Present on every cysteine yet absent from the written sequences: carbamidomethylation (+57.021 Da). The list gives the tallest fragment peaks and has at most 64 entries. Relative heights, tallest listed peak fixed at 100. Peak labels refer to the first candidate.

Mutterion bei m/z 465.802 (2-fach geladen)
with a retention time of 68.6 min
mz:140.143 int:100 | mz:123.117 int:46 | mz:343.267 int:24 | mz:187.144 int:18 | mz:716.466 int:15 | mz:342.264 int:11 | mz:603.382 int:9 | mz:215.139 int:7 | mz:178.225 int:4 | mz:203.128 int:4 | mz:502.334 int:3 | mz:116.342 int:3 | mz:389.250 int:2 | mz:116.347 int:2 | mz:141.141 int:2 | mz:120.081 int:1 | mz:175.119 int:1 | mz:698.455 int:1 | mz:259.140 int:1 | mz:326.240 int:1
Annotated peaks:
* 175.119 = y1 +R
* 389.250 = y3 +LT
* 502.334 = y4 +I
* 603.382 = y5 +T
* 716.466 = y6 +L
* 215.139 = b2 +TL
* 259.140 = y2-NH3
* 698.455 = y6-H2O
* 187.144 = a2
Best candidate: TLLTILTR
Certainty: secure, 99%
Mods: none | Formula: C42H79N11O12 | Calculated mass: 929.5910 Da | Explained intensity: 23% | Bonds covered: 5 of 7 | Measured neutral mass: 929.589 Da | Residues the ladder does not order: T1-L2, L6-T7

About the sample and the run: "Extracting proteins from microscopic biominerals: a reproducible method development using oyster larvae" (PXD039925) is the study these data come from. The sample was taken from Magallana hongkongensis. Method development for extracting proteins from microscopic biominerals, using the larval shells of the Hong Kong oyster. Shell proteins were extracted and analysed by bottom-up proteomics to establish a reproducible workflow. The sample: material: larval shell; time: larva. Peptides were produced with trypsin as the protease. MS2 spectra: HCD, acquired on Orbitrap Fusion Lumos.